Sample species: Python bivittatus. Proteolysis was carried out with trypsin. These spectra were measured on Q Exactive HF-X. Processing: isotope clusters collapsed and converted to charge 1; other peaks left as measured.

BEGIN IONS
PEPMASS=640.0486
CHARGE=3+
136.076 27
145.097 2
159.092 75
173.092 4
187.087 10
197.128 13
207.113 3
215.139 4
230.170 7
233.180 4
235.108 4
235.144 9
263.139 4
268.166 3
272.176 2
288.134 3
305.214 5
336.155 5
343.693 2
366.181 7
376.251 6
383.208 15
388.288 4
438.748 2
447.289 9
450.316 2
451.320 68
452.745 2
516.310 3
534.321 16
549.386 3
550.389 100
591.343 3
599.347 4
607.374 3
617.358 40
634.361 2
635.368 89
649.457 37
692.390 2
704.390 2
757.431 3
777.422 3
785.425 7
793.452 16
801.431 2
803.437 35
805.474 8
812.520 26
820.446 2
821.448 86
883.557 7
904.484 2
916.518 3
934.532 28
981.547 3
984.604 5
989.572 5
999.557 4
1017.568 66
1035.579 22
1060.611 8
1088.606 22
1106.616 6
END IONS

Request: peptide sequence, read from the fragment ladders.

The precursor's neutral mass is 1917.124 Da, given m/z 640.0486 and charge 3+.

From a start of water plus a proton (19.018), the y ions read from the C-terminal end:
y1 451.320: +432.302 = K(+304.21)
y2 550.389: +99.069 = V
y3 649.457: +99.068 = V
y4 812.520: +163.063 = Y
y5 883.557: +71.037 = A
y6 984.604: +101.047 = T
Subtracting the last y ion from MH+: 933.53 = a gap, not read here

The b series is read from the N-terminus and starts from a proton (1.007):
b1 376.251: +375.244 = A with the terminal +304.21
b2 447.289: +71.038 = A
b3 534.321: +87.032 = S
b4 635.368: +101.047 = T
b5 821.448: +186.080 = W
b6 934.532: +113.084 = L/I
b7 1035.579: +101.047 = T
b8 1106.616: +71.037 = A

The matched peptide is (+304.21)-AASTWLTAYVVK(+304.21), calculated mass 1917.122 Da. Caveat: nothing in these steps tells L from I.

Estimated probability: 99%
Peak identities:
mz,ion
451.320,y1
550.389,y2
649.457,y3
812.520,y4
883.557,y5
984.604,y6
376.251,b1
447.289,b2
534.321,b3
635.368,b4
821.448,b5
934.532,b6
1035.579,b7
1106.616,b8
516.310,b3-H2O
617.358,b4-H2O
803.437,b5-H2O
916.518,b6-H2O
1017.568,b7-H2O
1088.606,b8-H2O
607.374,a4
793.452,a5
145.097,TA-CO internal
173.092,TA internal
197.128,LT-H2O internal
207.113,AY-CO internal
215.139,LT internal
235.108,AY internal
235.144,YV-CO internal
263.139,YV internal
288.134,TW internal
336.155,TAY internal
136.076,Y immonium
159.092,W immonium
305.214,cleaved tag